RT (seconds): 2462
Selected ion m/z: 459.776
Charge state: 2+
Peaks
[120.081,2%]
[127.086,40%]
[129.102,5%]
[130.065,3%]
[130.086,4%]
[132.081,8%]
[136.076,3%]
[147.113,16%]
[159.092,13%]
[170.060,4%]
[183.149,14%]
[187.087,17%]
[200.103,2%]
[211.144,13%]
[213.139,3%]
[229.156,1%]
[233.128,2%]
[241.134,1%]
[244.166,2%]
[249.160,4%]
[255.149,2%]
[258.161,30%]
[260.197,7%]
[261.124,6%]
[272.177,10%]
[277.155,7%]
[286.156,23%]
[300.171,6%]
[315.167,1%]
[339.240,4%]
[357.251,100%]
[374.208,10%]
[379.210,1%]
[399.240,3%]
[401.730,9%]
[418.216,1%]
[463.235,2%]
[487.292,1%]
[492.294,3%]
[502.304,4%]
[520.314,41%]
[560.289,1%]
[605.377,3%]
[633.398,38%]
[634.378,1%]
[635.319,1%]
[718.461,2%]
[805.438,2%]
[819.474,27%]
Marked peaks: y1-18 (129.102), y1-17 (130.086), imm Y (136.076), y1 (147.113), imm W (159.092), int(PI-28) (183.149), int(PI) (211.144), int(YP-28) (233.128), int(IY-28) (249.160), a2 (258.161), y2 (260.197), int(YP) (261.124), int(WI-28) (272.177), int(IY) (277.155), b2 (286.156), int(WI) (300.171), y3-18 (339.240), y3 (357.251), int(IYP) (374.208), b3 (399.240), y6-17(2+) (401.730), int(WIY) (463.235), int(IYPI) (487.292), y4-18 (502.304), y4 (520.314), int(WIYP) (560.289), y5 (633.398), y6 (819.474)
Rank 1: VWIYPIK - 99%
Formula: C48H71N9O9; Calculated monoisotopic mass: 917.5375 Da; Explained intensity: 80%; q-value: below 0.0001; Organism: Mus musculus; Neutral mass: 917.537 Da; Order not fixed by the main ion series: none

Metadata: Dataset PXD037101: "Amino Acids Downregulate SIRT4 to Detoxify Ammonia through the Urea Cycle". Source organism: Mus musculus. The sample: material: liver; extract: carbamyl-lysine peptide immunoenrichment. Proteolysis was carried out with trypsin. Tandem mass spectra were obtained on Orbitrap Fusion Lumos by means of HCD fragmentation.